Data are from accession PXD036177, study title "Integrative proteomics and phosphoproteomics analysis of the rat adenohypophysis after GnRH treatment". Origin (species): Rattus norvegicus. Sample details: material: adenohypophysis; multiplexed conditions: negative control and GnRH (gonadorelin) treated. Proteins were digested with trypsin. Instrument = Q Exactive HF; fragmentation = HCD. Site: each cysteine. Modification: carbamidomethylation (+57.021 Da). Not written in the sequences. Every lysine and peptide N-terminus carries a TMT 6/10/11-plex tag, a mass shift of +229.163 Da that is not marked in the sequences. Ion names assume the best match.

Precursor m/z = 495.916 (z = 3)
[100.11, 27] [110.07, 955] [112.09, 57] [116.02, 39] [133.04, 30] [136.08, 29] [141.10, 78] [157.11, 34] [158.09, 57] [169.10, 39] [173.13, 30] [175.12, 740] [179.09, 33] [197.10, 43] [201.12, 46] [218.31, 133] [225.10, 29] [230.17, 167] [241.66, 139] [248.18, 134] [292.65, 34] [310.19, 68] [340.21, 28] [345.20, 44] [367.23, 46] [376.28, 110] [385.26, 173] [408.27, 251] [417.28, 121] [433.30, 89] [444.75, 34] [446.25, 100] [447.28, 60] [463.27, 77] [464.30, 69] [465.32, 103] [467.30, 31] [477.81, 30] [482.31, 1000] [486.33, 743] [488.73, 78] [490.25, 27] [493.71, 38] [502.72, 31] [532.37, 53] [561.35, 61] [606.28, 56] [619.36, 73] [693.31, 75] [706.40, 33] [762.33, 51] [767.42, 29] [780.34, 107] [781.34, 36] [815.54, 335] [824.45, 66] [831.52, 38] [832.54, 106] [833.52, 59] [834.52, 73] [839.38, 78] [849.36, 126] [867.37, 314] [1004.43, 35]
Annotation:
ion	m/z
y1	175.12
y3	385.26
y4	482.31
y4 2+	241.66
y5	619.36
y5 2+	310.19
y6	706.40
b2	446.25
b3	606.28
b4	693.31
b5	780.34
b6	867.37
b7	1004.43
b7 2+	502.72
y1-H2O	157.11
y1-NH3	158.09
y4-H2O	464.30
b5-H2O	762.33
b6-H2O	849.36
b7-H2O 2+	493.71
a6	839.38
precursor-NH3 3+	490.25
int(SH-CO)	197.10
int(SH)	225.10
immonium H	110.07
immonium R-NH3	112.09
immonium C(cam)	133.04
intact tag	230.17
Best candidate: TDCSSSHPPIR
Match probability: 99%
PTMs: only the fixed ones
Formula: C58[13C]4H101N18[15N]O21S
Calculated mass: 1484.7245 Da
Matched intensity: 59%
Bonds covered: 8 of 10